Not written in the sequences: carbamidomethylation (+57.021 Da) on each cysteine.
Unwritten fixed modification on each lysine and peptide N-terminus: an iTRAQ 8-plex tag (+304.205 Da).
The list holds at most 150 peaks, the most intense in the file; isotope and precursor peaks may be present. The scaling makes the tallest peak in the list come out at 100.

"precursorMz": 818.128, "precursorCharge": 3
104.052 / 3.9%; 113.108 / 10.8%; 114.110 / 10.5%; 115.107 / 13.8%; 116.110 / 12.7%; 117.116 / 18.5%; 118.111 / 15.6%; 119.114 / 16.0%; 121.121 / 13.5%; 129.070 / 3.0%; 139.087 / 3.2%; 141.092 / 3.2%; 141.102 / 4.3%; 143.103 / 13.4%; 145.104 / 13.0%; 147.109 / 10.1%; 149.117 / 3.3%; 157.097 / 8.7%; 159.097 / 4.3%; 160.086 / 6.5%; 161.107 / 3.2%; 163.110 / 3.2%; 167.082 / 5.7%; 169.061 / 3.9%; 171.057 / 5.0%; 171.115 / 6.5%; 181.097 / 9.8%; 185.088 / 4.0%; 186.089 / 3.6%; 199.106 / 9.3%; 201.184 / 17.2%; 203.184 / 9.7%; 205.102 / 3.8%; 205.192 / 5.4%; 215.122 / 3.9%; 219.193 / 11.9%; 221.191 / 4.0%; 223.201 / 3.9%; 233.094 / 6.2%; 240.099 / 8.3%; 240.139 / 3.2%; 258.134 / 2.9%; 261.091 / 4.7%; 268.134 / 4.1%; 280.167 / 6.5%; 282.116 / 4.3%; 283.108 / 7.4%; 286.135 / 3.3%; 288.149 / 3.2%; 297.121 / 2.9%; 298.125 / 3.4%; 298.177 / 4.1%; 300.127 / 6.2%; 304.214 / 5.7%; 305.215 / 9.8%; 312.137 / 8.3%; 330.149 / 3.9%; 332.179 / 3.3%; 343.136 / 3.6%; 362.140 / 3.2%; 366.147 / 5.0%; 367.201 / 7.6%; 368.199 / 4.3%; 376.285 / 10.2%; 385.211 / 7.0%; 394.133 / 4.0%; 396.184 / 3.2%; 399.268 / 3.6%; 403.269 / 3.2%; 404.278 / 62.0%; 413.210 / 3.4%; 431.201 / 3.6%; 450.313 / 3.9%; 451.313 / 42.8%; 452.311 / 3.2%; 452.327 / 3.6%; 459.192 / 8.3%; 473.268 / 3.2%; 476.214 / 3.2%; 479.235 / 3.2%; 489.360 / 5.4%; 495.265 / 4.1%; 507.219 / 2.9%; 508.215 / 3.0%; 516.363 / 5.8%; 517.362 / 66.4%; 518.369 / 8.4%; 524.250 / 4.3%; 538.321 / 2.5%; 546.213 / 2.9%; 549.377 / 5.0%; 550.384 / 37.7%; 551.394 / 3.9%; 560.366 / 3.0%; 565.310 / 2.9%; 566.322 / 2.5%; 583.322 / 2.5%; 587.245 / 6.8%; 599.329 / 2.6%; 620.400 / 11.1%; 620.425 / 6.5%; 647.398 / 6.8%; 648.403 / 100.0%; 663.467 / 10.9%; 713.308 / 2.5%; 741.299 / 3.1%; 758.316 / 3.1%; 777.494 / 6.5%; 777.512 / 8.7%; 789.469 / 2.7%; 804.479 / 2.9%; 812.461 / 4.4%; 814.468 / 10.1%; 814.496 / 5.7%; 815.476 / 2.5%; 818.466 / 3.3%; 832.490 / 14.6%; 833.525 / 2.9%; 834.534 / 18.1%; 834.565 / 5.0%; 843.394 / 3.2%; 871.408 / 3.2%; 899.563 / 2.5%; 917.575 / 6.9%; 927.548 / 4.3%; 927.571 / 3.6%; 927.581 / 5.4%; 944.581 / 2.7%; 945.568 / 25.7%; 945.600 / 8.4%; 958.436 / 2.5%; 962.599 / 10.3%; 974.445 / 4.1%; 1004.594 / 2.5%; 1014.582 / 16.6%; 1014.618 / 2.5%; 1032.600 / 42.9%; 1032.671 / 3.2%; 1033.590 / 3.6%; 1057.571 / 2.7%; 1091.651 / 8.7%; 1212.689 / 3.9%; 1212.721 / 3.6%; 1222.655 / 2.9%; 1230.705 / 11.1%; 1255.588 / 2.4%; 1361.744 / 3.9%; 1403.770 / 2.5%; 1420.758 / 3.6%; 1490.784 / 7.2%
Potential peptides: {"VLMPSLSPTMEQGNIVK": "99%"}
Mods: only the fixed ones
Intensity explained: 62%
Bonds covered: 14 of 16
Organism: Mus musculus
Precursor neutral mass: 2451.362 Da
Annotation: 104.05 imm(M), 113.11 reporter, 114.11 reporter, 115.11 reporter, 116.11 reporter, 117.12 reporter, 118.11 reporter, 119.11 reporter, 121.12 reporter, 181.10 PT-H2O internal, 199.11 PT internal, 233.09 TM internal, 261.09 ME internal, 280.17 PSL-H2O internal, 298.18 PSL internal, 300.13 QGN internal, 312.14 PTM-H2O internal, 330.15 PTM internal, 376.29 a1, 404.28 b1, 413.21 QGNI internal, 451.31 y1, 459.19 PTME internal, 489.36 a2, 517.36 b2, 518.37 b2+i, 550.38 y2, 587.25 PTMEQ internal, 620.40 a3, 648.40 b3, 663.47 y3, 777.51 y4, 812.46 prec-NH3³⁺, 814.47 b5-H2O, 815.48 b5-H2O+i, 832.49 b5, 834.53 y5, 917.58 a6, 927.57 b6-H2O, 945.57 b6, 962.60 y6, 1014.58 b7-H2O, 1032.60 b7, 1212.69 b9-H2O, 1222.66 y8, 1230.71 b9, 1361.74 b10, 1420.76 y10, 1490.78 b11

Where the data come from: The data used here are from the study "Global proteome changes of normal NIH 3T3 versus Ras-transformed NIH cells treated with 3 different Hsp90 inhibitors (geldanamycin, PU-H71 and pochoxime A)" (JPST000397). This one is from Mus musculus. Recorded for this sample: material: cultured fibroblast cells; time: 24 h treatment; medium: DMEM with 10% fetal bovine serum; mixed in run: normal NIH-3T3 and Ras-transformed NIH-3T3 cells treated with vehicle (DMSO), geldanamycin, PU-H71 or pochoxime A. Proteins were digested with trypsin. The instrument in this experiment was TripleTOF 5600.